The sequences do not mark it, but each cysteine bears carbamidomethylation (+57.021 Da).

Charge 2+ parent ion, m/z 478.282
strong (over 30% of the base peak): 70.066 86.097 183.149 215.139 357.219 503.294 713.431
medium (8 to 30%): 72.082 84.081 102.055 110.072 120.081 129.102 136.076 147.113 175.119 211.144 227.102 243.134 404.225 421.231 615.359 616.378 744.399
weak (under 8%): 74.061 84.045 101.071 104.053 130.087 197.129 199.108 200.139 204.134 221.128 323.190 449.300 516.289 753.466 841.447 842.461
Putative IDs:
1. LEPIVTQR (99%)
Modified residues: none | Monoisotopic mass: 954.5498 Da | Bonds covered: 5 of 7 | Precursor neutral mass: 954.549 Da | Order not fixed by the main ion series: L1-E2, T6-Q7
Fragment matches: Imm-P = 70.066 | Imm-V = 72.082 | Imm-T = 74.061 | Imm-E-H2O = 84.045 | Imm-L/I = 86.097 | Imm-Q = 101.071 | Imm-E = 102.055 | y1 = 175.119 | internal PI-CO = 183.149 | internal EP-CO = 199.108 | internal PI = 211.144 | a2 = 215.139 | internal EP = 227.102 | b2 = 243.134 | y6++ = 357.219 | y3 = 404.225 | y4 = 503.294 | y5 = 616.378 | y6 = 713.431

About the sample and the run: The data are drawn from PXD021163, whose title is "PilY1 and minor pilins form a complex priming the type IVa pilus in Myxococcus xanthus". Species: Myxococcus xanthus DK 1622. Sample details: strain: DK1622 derivative. The proteins underwent trypsin digestion. Instrument = Q Exactive.